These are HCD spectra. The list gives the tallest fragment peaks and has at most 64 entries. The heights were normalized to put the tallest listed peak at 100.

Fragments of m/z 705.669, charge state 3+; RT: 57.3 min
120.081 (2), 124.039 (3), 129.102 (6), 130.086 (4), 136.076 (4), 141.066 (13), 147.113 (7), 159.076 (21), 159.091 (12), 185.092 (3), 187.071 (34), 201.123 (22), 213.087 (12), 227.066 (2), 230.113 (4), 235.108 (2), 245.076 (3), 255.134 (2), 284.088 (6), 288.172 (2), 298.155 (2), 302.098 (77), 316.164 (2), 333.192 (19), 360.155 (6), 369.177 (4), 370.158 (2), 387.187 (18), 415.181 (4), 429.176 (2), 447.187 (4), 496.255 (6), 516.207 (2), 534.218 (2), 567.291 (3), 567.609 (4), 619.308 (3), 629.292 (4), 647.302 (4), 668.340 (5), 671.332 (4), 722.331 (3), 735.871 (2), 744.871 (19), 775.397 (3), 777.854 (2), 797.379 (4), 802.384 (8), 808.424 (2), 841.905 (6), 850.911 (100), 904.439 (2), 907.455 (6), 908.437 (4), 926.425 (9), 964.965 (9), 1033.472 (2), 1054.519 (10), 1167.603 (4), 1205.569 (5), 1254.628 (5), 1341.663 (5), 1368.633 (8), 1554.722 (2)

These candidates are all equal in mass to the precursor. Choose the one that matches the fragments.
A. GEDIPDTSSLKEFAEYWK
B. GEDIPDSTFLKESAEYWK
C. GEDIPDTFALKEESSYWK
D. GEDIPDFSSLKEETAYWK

GEDIPDFSSLKEETAYWK, option D. The b and y ion matches total 11 for A, 11 for B, 11 for C and 20 for D.

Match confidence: 0.99
Peaks accounted for:
imm(F)	120.08
y_1-H2O	129.10
y_1-NH3	130.09
imm(Y)	136.08
y_1	147.11
a_2	159.08
imm(W)	159.09
internal PD-CO	185.09
b_2	187.07
internal SL	201.12
internal PD	213.09
internal ED-H2O	227.07
internal FS	235.11
internal ED	245.08
b_3-H2O	284.09
b_3	302.10
y_2-NH3	316.16
y_2	333.19
internal PDF	360.16
a_4	387.19
b_4	415.18
internal PDFS	447.19
y_3	496.26
internal PDFSS	534.22
y_4	567.29
y_10-NH3++	619.31
internal PDFSSL	647.30
y_5	668.34
y_11++	671.33
y_12-H2O++	735.87
y_12++	744.87
y_6	797.38
y_13++	802.38
y_14-H2O++	841.91
y_14++	850.91
y_15++	907.46
y_7	926.43
y_16++	964.97
y_8	1054.52
y_9	1167.60
y_10	1254.63
y_11	1341.66